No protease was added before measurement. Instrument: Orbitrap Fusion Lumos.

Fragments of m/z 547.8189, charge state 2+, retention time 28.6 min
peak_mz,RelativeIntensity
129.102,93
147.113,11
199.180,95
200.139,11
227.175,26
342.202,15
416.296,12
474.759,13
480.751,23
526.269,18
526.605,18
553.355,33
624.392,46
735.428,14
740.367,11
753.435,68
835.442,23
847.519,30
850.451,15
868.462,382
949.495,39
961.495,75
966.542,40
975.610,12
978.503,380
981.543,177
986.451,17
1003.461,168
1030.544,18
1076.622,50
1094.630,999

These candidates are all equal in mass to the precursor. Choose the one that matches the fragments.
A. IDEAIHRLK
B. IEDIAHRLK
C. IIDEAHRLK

C
b and y ions matched in the spectrum: 6 for A, 7 for B and 10 for C.

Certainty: secure
Peak labels: 147.113 (y1); 416.296 (y3); 553.355 (y4); 624.392 (y5); 753.435 (y6); 868.462 (y7); 981.543 (y8); 227.175 (b2); 342.202 (b3); 835.442 (b7); 129.102 (y1-H2O); 735.428 (y6-H2O); 850.451 (y7-H2O); 199.180 (a2); 1094.630 (precursor)